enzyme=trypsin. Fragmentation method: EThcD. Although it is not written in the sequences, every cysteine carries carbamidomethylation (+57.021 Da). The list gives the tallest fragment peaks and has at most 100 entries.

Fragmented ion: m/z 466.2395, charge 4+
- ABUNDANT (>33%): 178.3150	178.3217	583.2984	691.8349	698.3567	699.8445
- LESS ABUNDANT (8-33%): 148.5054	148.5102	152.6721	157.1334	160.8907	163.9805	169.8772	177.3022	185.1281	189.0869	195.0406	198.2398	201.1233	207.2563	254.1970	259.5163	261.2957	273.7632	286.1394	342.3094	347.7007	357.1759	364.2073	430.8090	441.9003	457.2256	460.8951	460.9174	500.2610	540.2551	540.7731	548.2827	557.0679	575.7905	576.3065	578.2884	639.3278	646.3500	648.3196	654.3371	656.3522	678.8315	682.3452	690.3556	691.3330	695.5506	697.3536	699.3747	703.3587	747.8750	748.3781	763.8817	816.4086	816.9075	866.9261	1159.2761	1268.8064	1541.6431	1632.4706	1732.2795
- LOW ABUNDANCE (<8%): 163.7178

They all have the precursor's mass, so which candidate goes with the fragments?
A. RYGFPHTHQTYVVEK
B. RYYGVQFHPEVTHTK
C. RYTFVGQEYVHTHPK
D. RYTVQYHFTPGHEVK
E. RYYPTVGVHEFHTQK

B, peptide RYYGVQFHPEVTHTK.

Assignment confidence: almost certain
Ions assigned:
m/z 500.2610: c3
m/z 540.2551: b4
m/z 548.2827: y9++
m/z 578.2884: c14+++
m/z 583.2984: c9++
m/z 639.3278: b5
m/z 656.3522: c5
m/z 682.3452: z12++
m/z 690.3556: y12++
m/z 697.3536: c11++
m/z 698.3567: z6
m/z 747.8750: c12++
m/z 748.3781: c12++ iso1
m/z 763.8817: z13++
m/z 816.4086: c13++
m/z 816.9075: c13++ iso1
m/z 866.9261: c14++